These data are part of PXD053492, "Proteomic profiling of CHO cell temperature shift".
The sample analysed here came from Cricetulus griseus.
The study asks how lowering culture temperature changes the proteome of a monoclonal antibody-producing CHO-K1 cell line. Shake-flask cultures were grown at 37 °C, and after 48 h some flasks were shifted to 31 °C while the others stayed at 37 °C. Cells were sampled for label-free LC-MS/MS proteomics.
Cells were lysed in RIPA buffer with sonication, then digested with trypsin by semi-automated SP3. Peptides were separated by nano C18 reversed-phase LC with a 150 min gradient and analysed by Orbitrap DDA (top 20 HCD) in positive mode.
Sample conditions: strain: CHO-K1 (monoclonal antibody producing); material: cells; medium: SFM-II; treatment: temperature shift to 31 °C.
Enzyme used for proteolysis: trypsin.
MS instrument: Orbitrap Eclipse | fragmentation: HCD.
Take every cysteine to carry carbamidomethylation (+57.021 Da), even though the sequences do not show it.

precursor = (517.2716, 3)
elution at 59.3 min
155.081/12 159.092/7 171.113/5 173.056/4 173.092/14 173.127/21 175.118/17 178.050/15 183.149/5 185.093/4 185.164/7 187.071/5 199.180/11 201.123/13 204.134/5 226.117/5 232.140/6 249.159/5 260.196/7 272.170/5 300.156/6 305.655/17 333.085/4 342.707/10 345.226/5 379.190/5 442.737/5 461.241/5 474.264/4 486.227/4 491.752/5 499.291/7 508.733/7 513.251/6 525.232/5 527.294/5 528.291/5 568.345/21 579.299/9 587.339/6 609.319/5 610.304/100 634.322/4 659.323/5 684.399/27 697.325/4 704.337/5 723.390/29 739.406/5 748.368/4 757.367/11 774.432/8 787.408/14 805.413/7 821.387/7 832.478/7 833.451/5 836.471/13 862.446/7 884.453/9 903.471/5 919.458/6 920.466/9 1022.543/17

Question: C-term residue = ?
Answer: Arginine, i.e. R.

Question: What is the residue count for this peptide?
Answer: 15 amino acid residues.

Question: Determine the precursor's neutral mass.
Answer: Multiplying (m/z − 1.00728) by 3 gives a neutral mass of 1548.793 Da.

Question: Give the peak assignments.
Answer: 155.081: b(2)-H2O; 173.092: b(2); 175.118: y(1); 226.117: b(3)-H2O; 300.156: int. LGE; 305.655: y(5) 2+; 513.251: y(4); 610.304: y(5); 723.390: y(6); 836.471: y(7); 1022.543: y(9)

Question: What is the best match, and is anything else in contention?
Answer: ATANGLGEILPSNHR
Confidence: 99%
Not ruled out: n/a

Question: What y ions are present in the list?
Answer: y1, y4, y5, y6, y7 and y9.